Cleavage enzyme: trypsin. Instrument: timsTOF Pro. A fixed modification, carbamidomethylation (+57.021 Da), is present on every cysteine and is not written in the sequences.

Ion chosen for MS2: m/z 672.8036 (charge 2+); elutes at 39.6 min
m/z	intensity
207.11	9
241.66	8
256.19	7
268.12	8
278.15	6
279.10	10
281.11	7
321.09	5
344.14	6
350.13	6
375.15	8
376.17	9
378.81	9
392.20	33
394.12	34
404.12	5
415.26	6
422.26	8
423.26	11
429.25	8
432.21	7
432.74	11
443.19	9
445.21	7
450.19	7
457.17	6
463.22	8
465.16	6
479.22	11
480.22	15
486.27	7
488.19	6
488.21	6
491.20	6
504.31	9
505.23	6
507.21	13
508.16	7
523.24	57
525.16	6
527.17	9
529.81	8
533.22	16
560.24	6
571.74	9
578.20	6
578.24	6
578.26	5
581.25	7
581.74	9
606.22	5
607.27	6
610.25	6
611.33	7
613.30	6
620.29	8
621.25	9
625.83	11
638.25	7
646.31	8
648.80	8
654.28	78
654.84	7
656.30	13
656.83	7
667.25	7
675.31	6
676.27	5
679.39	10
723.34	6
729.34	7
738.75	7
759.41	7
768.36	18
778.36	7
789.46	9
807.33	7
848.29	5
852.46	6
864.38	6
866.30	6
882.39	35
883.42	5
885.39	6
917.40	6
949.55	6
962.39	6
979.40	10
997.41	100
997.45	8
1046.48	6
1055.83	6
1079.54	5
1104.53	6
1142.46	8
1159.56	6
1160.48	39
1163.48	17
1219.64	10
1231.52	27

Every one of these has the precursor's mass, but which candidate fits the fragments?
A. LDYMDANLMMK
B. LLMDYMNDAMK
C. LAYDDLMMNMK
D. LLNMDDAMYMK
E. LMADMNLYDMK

C

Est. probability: 99%
Identified fragments: 997.41 [y8]; 654.28 [y5]; 523.24 [y4]; 1160.48 [y9]; 882.39 [y7]; 394.12 [internal YDD]; 392.20 [y3]; 1231.52 [y10]; 507.21 [internal YDDL]; 979.40 [y8-H2O]; 376.17 [internal LMM]; 571.74 [y9-H2O²⁺]; 463.22 [b4]; 1142.46 [y9-H2O]; 445.21 [b4-H2O]; 278.15 [y2]; 560.24 [b5-H2O]; 864.38 [y7-H2O]; 491.20 [internal DLMM]; 465.16 [internal AYDD]; 578.24 [b5]; 344.14 [internal DDL]